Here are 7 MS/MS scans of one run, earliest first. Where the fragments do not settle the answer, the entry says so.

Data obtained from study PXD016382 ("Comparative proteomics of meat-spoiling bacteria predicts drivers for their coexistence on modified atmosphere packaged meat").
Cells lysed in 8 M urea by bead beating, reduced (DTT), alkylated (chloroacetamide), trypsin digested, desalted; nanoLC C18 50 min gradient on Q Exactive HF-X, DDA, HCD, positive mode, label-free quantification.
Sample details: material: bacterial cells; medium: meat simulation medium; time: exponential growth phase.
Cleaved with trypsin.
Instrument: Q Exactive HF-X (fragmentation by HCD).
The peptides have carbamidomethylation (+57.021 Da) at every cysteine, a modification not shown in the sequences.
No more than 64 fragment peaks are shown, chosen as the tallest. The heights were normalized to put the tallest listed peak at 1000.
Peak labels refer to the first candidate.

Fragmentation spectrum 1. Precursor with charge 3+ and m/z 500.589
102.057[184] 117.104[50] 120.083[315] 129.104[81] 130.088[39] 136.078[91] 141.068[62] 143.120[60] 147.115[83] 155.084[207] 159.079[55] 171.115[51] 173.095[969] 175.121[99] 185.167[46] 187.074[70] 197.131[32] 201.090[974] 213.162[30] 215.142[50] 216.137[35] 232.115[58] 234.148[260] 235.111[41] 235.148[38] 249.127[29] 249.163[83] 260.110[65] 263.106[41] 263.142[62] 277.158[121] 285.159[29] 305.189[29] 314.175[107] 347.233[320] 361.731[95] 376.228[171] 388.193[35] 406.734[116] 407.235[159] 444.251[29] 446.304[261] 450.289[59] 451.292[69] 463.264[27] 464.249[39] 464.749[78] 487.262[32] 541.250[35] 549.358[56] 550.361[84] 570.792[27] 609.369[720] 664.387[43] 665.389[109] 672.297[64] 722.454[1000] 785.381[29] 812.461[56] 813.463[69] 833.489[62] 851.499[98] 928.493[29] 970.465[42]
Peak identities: {"175.121": "y1 +R", "541.250": "y4 +HND", "672.297": "y5 +M", "785.381": "y6 +I", "970.465": "y8 +NA", "570.792": "y10++ +AV", "260.110": "b2 +VC", "232.115": "a2"}
Matches:
1. VCVAVNAIMHNDR as its M+1 isotope (prob. 0.80)

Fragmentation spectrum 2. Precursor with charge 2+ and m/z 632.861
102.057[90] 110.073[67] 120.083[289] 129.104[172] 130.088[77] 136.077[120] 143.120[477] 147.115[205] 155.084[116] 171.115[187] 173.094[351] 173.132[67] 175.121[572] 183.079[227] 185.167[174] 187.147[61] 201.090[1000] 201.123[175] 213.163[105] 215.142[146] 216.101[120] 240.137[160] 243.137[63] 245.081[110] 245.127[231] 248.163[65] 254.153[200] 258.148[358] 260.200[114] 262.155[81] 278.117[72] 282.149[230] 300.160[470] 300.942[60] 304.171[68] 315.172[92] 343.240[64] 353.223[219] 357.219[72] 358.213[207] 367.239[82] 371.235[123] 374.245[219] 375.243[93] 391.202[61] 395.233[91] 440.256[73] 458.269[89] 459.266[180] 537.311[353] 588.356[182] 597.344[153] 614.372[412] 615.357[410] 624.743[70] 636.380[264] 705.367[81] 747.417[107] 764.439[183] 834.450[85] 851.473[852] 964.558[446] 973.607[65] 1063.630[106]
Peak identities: {"147.115": "y1 +K", "260.200": "y2 +L", "374.245": "y3 +N", "537.311": "y4 +Y", "636.380": "y5 +V", "764.439": "y6 +Q", "851.473": "y7 +S", "964.558": "y8 +L", "1063.630": "y9 +V", "201.090": "b2 +EA", "300.160": "b3 +V", "129.104": "y1-H2O", "130.088": "y1-NH3", "357.219": "y3-NH3", "747.417": "y6-NH3", "834.450": "y7-NH3", "183.079": "b2-H2O", "282.149": "b3-H2O", "395.233": "b4-H2O", "102.057": "a1", "173.094": "a2", "143.120": "AV-CO internal", "171.115": "AV internal", "185.167": "VL-CO internal", "213.163": "VL internal", "216.101": "SQ internal", "278.117": "YN internal", "315.172": "SQV internal", "371.235": "AVLS internal", "391.202": "QVY internal", "136.077": "imm Y"}
Matches:
1. EAVLSQVYNLK as its M+1 isotope (prob. 0.99)
Formula: C57H94N14O18
Explained intensity: 58%
Bonds covered: 9 of 10

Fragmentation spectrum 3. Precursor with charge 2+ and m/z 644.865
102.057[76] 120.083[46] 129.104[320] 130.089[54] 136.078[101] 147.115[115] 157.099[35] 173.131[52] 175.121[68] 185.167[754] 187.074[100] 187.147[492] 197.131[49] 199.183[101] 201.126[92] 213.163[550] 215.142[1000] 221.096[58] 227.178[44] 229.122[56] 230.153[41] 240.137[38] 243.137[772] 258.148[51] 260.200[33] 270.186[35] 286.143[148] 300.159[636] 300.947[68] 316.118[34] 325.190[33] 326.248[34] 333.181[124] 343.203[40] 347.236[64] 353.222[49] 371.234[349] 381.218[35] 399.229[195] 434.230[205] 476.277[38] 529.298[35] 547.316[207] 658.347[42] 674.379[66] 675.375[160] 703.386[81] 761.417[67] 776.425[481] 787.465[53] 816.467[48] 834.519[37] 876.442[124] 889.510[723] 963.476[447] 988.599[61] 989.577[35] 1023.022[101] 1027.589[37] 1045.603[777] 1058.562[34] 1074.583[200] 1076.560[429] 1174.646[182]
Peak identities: {"147.115": "y1 +K", "333.181": "y3 +GE", "434.230": "y4 +T", "547.316": "y5 +L", "675.375": "y6 +Q", "776.425": "y7 +T", "889.510": "y8 +L", "1045.603": "y10 +GV", "1174.646": "y11 +E", "243.137": "b2 +IE", "300.159": "b3 +G", "399.229": "b4 +V", "129.104": "y1-H2O", "130.089": "y1-NH3", "258.148": "y2-H2O", "658.347": "y6-NH3", "1027.589": "y10-H2O", "381.218": "b4-H2O", "215.142": "a2", "371.234": "a4", "157.099": "GV internal", "185.167": "VL-CO internal", "187.074": "EG internal", "213.163": "VL internal", "270.186": "GVL internal", "286.143": "EGV internal", "325.190": "LTQ-H2O internal", "343.203": "LTQ internal", "102.057": "imm E"}
Matches:
1. IEGVLTQLTGEK as its M+1 isotope (prob. 0.90)
Formula: C56H98N14O20
Explained intensity: 71%
Bonds covered: 10 of 11

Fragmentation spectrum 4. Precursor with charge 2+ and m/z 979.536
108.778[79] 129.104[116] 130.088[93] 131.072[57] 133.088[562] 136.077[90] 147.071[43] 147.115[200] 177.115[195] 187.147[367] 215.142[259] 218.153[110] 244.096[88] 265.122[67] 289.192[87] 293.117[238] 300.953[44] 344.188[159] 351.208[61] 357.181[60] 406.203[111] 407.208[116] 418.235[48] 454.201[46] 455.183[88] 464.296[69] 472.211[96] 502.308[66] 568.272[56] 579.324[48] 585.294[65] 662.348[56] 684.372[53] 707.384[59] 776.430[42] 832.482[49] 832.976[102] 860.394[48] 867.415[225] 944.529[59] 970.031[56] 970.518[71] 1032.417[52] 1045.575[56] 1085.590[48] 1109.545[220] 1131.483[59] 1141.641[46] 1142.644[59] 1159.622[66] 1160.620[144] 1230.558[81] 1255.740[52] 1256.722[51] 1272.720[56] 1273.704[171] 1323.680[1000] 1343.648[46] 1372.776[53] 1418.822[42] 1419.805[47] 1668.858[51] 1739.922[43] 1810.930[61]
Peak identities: {"147.115": "y1 +K", "502.308": "y5", "944.529": "y11", "1045.575": "y12 +T", "1273.704": "y14 +IN[Deamidated]", "244.096": "b2 +QD", "357.181": "b3 +I", "472.211": "b4 +D", "585.294": "b5 +L", "684.372": "b6 +V", "1810.930": "b19", "129.104": "y1-H2O", "130.088": "y1-NH3", "454.201": "b4-H2O", "455.183": "b4-NH3", "568.272": "b5-NH3", "970.031": "p-H2O++", "970.518": "p-NH3++"}
Matches:
1. QDIDLVIN[Deamidated]TGSAGGIGQGLK as its M+1 isotope (prob. 0.85)
Formula: C83H141N23O31
Explained intensity: 21%
Bonds covered: 9 of 19

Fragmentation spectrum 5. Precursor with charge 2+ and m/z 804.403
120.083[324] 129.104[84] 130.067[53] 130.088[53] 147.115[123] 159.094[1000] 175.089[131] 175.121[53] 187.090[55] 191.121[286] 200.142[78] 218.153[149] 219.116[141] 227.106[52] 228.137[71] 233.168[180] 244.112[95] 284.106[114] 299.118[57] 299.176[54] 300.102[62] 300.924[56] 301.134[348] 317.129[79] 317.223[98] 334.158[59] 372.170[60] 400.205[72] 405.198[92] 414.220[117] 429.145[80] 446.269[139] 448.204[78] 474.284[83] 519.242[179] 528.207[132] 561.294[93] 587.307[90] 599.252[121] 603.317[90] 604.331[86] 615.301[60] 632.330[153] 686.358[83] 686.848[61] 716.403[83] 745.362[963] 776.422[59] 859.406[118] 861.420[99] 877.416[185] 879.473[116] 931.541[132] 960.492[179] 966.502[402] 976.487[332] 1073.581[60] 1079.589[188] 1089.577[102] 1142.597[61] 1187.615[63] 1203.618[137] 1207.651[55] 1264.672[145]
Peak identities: {"147.115": "y1 +K", "218.153": "y2 +A", "317.223": "y3 +V", "446.269": "y4 +E", "561.294": "y5 +D", "877.416": "y7 +NW[Oxidation]", "976.487": "y8 +V", "1089.577": "y9 +I", "1203.618": "y10 +N", "219.116": "b2 +AF", "405.198": "b3 +W", "519.242": "b4 +N", "632.330": "b5 +I", "129.104": "y1-H2O", "130.088": "y1-NH3", "200.142": "y2-H2O", "745.362": "y6-H2O", "859.406": "y7-H2O", "615.301": "b5-NH3", "191.121": "a2", "604.331": "a5", "228.137": "NI internal", "301.134": "WN internal", "317.129": "NW[Oxidation] internal", "334.158": "FW internal", "414.220": "WNI internal", "448.204": "FWN internal", "120.083": "imm F", "159.094": "imm W"}
Matches:
1. AFWNIVNW[Oxidation]DEVAK (prob. 0.75)

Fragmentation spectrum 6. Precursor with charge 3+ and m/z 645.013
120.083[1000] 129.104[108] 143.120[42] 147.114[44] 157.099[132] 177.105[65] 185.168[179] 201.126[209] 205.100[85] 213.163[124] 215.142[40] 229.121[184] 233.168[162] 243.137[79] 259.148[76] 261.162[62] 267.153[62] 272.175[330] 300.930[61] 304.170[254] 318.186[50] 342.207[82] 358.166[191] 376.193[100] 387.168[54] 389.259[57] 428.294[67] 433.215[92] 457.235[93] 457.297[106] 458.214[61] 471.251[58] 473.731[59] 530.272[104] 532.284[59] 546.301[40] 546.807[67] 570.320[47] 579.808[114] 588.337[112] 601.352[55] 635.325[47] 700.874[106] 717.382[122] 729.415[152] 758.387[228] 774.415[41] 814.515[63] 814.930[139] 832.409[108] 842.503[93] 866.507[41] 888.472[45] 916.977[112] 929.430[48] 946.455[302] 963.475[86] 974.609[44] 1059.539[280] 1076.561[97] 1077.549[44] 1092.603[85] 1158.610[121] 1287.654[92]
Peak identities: {"272.175": "y2 +PR", "457.297": "y4 +GK", "588.337": "y5 +M", "717.382": "y6 +E", "832.409": "y7 +D", "946.455": "y8 +N", "473.731": "y8++", "1059.539": "y9 +L", "530.272": "y9++", "1158.610": "y10 +V", "579.808": "y10++", "1287.654": "y11 +E", "700.874": "y12++ +I", "758.387": "y13++ +D", "814.930": "y14++ +L", "888.472": "y15++ +F", "916.977": "y16++ +G", "157.099": "b2 +VG", "304.170": "b3 +F", "532.284": "b5 +LD", "774.415": "b7 +IE", "929.430": "y8-NH3", "635.325": "y11-H2O++", "129.104": "a2", "177.105": "GF-CO internal", "185.168": "VL-CO internal", "201.126": "LD-CO internal", "205.100": "GF internal", "213.163": "VL internal", "215.142": "IE-CO internal", "229.121": "LD internal", "233.168": "FL-CO internal", "243.137": "IE internal", "261.162": "FL internal", "318.186": "GFL internal", "342.207": "LDI internal", "358.166": "DIE internal", "376.193": "FLD internal", "433.215": "GFLD internal", "457.235": "DIEV internal", "471.251": "LDIE internal", "120.083": "imm F"}
Matches:
1. VGFLDIEVLNDEMGKPR as its M+1 isotope (prob. 0.99)
Formula: C85H138N22O27S
Explained intensity: 81%
Bonds covered: 14 of 16

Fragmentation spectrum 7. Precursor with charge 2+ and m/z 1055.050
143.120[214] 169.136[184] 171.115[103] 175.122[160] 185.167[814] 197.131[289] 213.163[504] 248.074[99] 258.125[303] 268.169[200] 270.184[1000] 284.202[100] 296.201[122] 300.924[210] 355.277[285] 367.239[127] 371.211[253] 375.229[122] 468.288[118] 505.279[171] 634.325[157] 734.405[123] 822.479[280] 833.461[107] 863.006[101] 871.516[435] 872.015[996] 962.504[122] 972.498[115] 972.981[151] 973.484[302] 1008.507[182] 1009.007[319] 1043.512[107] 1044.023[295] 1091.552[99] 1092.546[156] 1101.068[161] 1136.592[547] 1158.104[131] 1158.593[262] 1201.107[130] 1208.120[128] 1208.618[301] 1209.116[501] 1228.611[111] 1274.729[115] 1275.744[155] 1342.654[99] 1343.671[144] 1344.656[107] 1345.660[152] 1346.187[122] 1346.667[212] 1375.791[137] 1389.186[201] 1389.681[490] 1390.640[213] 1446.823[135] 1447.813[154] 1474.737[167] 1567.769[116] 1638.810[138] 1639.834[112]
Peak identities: {"175.122": "y1 +R", "1136.592": "y10", "1567.769": "y14", "1638.810": "y15 +A", "258.125": "b2 +WA", "371.211": "b3 +I", "972.498": "b9"}
Matches:
1. WAIVAGM[Oxidation]NLPMVIEAYASR as its M+1 isotope (prob. 0.55)